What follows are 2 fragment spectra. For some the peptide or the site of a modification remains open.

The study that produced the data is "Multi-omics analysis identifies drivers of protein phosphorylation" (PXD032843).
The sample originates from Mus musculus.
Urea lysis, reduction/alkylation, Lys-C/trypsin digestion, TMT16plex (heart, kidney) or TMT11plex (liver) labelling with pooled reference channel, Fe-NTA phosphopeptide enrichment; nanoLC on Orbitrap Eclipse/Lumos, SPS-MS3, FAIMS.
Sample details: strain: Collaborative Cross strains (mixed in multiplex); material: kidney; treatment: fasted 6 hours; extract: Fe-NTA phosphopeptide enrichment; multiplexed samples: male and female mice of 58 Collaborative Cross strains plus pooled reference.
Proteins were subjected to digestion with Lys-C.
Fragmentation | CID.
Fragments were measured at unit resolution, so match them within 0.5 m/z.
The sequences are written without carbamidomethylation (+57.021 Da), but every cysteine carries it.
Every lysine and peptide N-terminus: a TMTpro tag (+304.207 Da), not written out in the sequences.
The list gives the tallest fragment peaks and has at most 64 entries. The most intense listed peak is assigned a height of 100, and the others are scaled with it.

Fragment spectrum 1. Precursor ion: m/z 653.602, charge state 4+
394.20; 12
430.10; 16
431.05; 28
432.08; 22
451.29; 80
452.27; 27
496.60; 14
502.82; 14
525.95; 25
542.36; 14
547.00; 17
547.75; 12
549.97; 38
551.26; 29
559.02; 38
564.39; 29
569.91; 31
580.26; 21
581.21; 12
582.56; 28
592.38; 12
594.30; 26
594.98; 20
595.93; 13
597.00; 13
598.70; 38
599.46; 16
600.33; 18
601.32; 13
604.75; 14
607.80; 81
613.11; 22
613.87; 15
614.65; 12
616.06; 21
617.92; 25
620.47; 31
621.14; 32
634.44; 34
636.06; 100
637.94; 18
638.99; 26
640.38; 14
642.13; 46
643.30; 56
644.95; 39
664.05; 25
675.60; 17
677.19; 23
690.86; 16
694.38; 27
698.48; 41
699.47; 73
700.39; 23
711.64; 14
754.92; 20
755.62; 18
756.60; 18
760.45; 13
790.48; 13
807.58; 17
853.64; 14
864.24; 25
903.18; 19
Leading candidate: TIS[+79.9663]AQDTLAYATALLNEK (weak, 60%); alternatively T[+79.9663]ISAQDTLAYATALLNEK (very weak, 25%); alternatively TISAQDT[+79.9663]LAYATALLNEK (very weak, 10%)
Fragment annotation (best match): {"y(1)": 451.29, "y(10)++": 699.47, "b(9)++": 643.30, "b(9)-H2O++": 634.44, "y(3)": 694.38, "y(1) 13C": 452.27, "b(9)-H3PO4++": 594.30, "y(9)++": 664.05, "y(13)++": 864.24, "y(2)": 580.26, "b(14)++": 903.18, "y(4)": 807.58, "b(11)-H3PO4++": 711.64, "b(11)++": 760.45}

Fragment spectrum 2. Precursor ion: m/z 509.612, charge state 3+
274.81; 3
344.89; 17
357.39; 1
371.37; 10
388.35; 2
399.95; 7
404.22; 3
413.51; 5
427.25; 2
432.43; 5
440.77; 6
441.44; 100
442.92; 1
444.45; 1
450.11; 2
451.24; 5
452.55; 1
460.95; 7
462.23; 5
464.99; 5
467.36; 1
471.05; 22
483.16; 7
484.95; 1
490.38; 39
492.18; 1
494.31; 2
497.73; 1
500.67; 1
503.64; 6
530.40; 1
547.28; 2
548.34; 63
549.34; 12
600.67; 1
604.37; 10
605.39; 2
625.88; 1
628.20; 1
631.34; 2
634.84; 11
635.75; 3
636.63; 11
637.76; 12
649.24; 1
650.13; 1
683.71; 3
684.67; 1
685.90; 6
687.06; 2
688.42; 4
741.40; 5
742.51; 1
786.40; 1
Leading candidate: VAEHGT[+79.9663]PK (moderate, 75%)
Fragment annotation: {"b(6)-H3PO4++": 441.44, "y(2)": 548.34, "b(6)++": 490.38, "y(4)-H3PO4++": 344.89, "y(2) 13C": 549.34, "b(4)++": 371.37, "b(3)": 604.37, "b(5)++": 399.95, "b(4)": 741.40, "y(5)++": 462.23, "y(1)": 451.24, "y(5)-H3PO4++": 413.51, "y(4)-H3PO4": 688.42, "y(2)++": 274.81, "b(1)": 404.22, "y(3)-H3PO4": 631.34, "b(3) 13C": 605.39, "b(4) 13C": 742.51}